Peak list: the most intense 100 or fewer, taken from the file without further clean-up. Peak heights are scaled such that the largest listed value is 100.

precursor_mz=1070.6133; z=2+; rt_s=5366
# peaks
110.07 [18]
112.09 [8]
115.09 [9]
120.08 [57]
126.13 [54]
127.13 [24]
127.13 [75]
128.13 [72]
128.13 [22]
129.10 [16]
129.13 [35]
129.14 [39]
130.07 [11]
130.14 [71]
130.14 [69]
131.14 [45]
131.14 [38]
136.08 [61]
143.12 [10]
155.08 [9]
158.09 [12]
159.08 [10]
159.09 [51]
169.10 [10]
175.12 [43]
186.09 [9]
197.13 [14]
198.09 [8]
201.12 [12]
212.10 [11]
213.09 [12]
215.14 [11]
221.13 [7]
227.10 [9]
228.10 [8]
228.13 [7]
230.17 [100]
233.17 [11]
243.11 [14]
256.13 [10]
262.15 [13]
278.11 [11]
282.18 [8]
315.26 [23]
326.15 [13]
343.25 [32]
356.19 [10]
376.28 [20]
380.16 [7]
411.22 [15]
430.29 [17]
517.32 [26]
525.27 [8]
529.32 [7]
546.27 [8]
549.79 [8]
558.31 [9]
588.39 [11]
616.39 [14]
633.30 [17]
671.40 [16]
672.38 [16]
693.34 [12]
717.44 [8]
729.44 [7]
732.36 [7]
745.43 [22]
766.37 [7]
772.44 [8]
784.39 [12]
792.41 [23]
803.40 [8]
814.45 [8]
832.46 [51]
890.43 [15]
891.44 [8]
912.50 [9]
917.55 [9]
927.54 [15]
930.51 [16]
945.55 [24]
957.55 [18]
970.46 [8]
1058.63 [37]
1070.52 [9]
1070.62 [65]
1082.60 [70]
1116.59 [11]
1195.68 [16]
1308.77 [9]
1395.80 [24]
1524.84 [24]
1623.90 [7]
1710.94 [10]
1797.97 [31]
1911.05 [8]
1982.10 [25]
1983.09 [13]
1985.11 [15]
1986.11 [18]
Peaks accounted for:
cleaved tag 230.17
tag reporter 127.13
tag reporter 128.13
tag reporter 130.14
y10 1082.60
tag reporter 130.14
prec^2 1070.62
tag reporter 126.13
b6 832.46
tag reporter 131.14
y1 175.12
tag reporter 129.14
tag reporter 131.14
b8 1058.63
tag reporter 129.13
b1 343.25
y17 1797.97
b3 517.32
b7 945.55
y13 1395.80
y14 1524.84
tag reporter 127.13
a1 315.26
tag reporter 128.13
b5 745.43
b2 430.29
y11 1195.68
y6 672.38
int PALE 411.22
b7-H2O 927.54
b4 616.39
y1-NH3 158.09
a4 588.39
y16 1710.94
y12 1308.77
a7 917.55
immonium R-NH3 112.09
a5 717.44
b6-H2O 814.45
int IPA 282.18
y15 1623.90
Putative IDs:
1. [+229.1629]-ISSVQ[+0.9840]SIIPALELANAQR (confidence 99%)
Molecular formula: C91[13C]4H163N24[15N]O30
Error: +0.9 ppm
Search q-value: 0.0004
Precursor neutral mass: 2139.212 Da
Order taken from the database: P9-E12, L13-Q17

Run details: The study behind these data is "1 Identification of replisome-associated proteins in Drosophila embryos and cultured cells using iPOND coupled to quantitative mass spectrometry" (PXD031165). Biological source: Drosophila melanogaster. Recorded for this sample: extract: iPOND streptavidin pull-down of EdU-labelled nascent chromatin; multiplexed conditions: EdU pulse and thymidine chase replicates. Proteins were digested with trypsin. Fragmented using HCD.